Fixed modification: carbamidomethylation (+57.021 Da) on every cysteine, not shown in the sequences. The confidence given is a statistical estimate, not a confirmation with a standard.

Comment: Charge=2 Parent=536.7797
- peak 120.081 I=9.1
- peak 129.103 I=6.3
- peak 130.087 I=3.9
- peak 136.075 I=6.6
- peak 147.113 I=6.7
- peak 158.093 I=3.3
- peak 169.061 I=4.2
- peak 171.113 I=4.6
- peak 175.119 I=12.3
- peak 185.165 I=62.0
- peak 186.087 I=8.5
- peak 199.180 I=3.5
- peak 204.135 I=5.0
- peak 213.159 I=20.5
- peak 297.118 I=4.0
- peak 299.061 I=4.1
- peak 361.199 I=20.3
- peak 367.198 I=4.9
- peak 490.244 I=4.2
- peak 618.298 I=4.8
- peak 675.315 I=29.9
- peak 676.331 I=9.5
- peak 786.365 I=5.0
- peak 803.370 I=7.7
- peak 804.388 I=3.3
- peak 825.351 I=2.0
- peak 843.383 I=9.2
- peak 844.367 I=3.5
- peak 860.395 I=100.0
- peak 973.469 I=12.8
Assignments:
ion	m/z
y1	175.119
y2	361.199
y3	490.244
y4	618.298
y5	675.315
y6	803.370
y7	860.395
y8	973.469
b2	213.159
y1-NH3	158.093
y6-NH3	786.365
y7-NH3	843.383
a2	185.165
int. LG	171.113
int. GQ	186.087
Likeliest peptide: VLGQGQEWR
Estimated confidence: almost certain
Formula: C47H73N15O14; Monoisotopic mass: 1071.5461 Da; Mass error: -1.2 ppm; Matched intensity: 80%; Bond coverage: 8 of 8; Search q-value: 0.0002; Protein match: Procollagen-lysine,2-oxoglutarate 5-dioxygenase 2 (Plod2, Q811A3); Protein positions: 68-76; Organism: Rattus norvegicus; Order not fixed by the main ion series: none

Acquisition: Origin (species): Rattus norvegicus. The study asks how sympathetic neurons affect cardiomyocyte network dynamics and conduction, using neonatal rat cardiomyocyte monocultures and sympathetic stellate neuron–cardiomyocyte co-cultures. Label-free proteomics compared co-cultures with myocyte monocultures. Only the co-culture runs are in this set. Experimental condition: material: neonatal cardiomyocyte and sympathetic neuron co-culture cells; treatment: co-culture with sympathetic stellate neurons. The proteins underwent trypsin digestion. Measured on Q Exactive.